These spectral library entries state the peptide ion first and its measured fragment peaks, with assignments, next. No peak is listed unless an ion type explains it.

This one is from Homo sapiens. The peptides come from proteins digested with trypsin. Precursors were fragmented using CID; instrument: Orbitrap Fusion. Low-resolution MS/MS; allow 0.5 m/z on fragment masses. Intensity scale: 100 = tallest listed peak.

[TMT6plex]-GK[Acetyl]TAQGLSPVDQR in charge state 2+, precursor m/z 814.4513
303.30[63] [y2]
457.37[10] [b2]
558.29[8] [b3]
614.45[12] [y5]
629.38[13] [b4]
701.21[18] [y6]
757.31[31] [b5]
786.41[7] [a6]
796.34[65] [b6-H2O or y7-H2O]
805.73[59] [p-H2O^2+]
871.48[11] [y8]
927.53[21] [b7]
1014.58[31] [b8]
1070.64[7] [y10]
1171.70[6] [y11]
1325.80[100] [b11]
1326.74[17] [b11 M+1]
How sure: almost certain, 99%

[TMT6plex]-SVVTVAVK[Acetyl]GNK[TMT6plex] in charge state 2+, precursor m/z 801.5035
317.18[29] [b1]
376.21[24] [y1]
416.27[34] [b2]
515.38[53] [b3]
547.37[71] [y3]
616.43[60] [b4]
643.38[26] [y10^2+]
715.49[87] [b5]
717.38[82] [y4]
786.45[99] [b6]
792.67[99] [p-H2O^2+]
816.48[57] [y5]
885.48[58] [b7]
887.55[100] [y6]
986.60[50] [y7]
1055.80[57] [b8]
1087.74[50] [y8]
1186.91[50] [y9]
1285.97[20] [y10]
How sure: almost certain, 99%

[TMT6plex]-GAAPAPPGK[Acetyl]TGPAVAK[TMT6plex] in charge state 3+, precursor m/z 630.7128
357.84[25] [y5^2+]
376.36[40] [y1]
386.33[13] [y6^2+]
429.39[9] [b3]
436.80[16] [y7^2+]
447.41[95] [y2]
501.19[6] [b9-H2O^2+]
509.95[33] [b9^2+]
546.58[29] [y3]
551.32[6] [b10-H2O^2+]
560.48[26] [b10^2+]
579.97[48] [b11-H2O^2+]
589.21[18] [b11^2+]
597.35[100] [b5]
598.54[12] [b5 M+1]
647.48[84] [y11^2+]
664.02[11] [b13-H2O^2+]
673.00[23] [b13^2+]
714.58[45] [y5]
722.52[99] [b14^2+]
758.06[48] [b15^2+]
771.61[26] [y6]
872.76[20] [y7]
1018.85[16] [b9]
1119.69[9] [b10]
1176.76[10] [b11]
How sure: almost certain, 99%

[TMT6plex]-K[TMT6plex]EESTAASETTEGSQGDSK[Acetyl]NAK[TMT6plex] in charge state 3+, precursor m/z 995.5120
376.27[31] [y1]
447.30[25] [y2]
561.41[42] [y3]
588.41[40] [b7^2+]
631.70[22] [b8^2+ or y10^2+]
696.43[37] [y11^2+ or b9^2+]
747.08[48] [y12^2+ or b10^2+]
788.40[50] [b11-H2O^2+ or y13-H2O^2+]
797.54[45] [y13^2+ or b11^2+]
818.54[100] [y5]
819.43[21] [y5 M+1]
853.12[74] [b12-H2O^2+ or y14-H2O^2+]
861.74[82] [y14^2+ or b12^2+]
890.68[68] [b13^2+]
925.46[23] [b14-NH3^2+ or b14-H2O^2+]
933.68[75] [y6]
934.71[44] [y6 M+1]
1026.59[27] [b16^2+]
1084.05[48] [b17^2+]
1118.76[34] [y8 or b18-H2O^2+]
1127.84[27] [b18^2+]
1175.67[22] [b7]
1205.87[22] [y9]
1262.67[76] [y10 or b8]
1269.70[31] [b20^2+]
1305.51[67] [b21^2+]
1391.74[29] [y11 or b9]
1723.06[22] [b12 or y14]
How sure: almost certain, 99%